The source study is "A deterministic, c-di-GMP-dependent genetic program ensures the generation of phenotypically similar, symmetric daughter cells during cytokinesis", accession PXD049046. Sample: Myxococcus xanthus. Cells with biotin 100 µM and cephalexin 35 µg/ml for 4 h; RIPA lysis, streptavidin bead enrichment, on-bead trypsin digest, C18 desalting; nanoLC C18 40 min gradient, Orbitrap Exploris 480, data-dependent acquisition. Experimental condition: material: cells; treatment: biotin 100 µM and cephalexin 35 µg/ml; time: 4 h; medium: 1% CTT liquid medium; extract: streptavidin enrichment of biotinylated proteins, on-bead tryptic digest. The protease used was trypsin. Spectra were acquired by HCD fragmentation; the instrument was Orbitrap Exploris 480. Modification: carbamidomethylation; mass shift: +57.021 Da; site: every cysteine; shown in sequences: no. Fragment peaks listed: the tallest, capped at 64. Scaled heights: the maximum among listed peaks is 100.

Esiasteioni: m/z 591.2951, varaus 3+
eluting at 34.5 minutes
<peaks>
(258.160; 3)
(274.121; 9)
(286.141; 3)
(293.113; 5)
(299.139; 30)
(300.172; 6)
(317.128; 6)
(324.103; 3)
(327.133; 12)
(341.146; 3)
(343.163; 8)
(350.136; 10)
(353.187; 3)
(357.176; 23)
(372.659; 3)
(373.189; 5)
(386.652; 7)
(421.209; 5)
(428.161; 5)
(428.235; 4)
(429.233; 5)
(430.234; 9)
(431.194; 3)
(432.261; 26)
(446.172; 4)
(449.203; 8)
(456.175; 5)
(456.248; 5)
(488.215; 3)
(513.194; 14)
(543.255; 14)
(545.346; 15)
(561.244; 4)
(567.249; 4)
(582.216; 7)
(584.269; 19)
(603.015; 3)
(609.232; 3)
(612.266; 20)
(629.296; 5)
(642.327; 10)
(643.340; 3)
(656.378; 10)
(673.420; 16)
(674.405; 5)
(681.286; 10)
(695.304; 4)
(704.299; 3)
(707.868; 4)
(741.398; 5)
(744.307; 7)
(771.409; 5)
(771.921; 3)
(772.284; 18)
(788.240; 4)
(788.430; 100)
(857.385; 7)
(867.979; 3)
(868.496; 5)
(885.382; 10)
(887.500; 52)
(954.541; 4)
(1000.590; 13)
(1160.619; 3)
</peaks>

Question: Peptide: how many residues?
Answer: 14 residues.

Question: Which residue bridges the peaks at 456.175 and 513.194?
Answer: Measured gap 57.019 versus residue mass 57.021: a match to glycine (G).

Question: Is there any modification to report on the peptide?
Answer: None.

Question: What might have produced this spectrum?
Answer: YYEGVCLVDQLWVK
Posterior probability: 0.99

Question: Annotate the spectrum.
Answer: internal-CL at 274.121 | internal-EGV at 286.141 | internal-YE at 293.113 | a2 at 299.139 | internal-LW at 300.172 | internal-GVC at 317.128 | b2 at 327.133 | internal-VDQ at 343.163 | internal-YEG at 350.136 | internal-DQL at 357.176 | internal-VCL at 373.189 | y3 at 432.261 | internal-EGVC at 446.172 | internal-YEGV at 449.203 | b3 at 456.175 | internal-LVDQ at 456.248 | internal-CLVD at 488.215 | b4 at 513.194 | internal-DQLW at 543.255 | y4 at 545.346 | a5 at 584.269 | b5 at 612.266 | y5-NH3 at 656.378 | a6 at 744.307 | y6-NH3 at 771.409 | b6 at 772.284 | y6 at 788.430 | a7 at 857.385 | b7 at 885.382 | y7 at 887.500 | y8 at 1000.590 | y9 at 1160.619

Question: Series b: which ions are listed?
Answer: b2, b3, b4, b5, b6 and b7.

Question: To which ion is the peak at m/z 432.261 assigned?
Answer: m/z 432.261 is assigned as y3, that is, the last 3 residues (WVK), charge 1+.

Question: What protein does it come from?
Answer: Elongation factor Ts (tsf, Q1D1I0), residues 151 to 164.

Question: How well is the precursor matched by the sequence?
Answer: Calc. m/z 591.2956, error -0.9 ppm.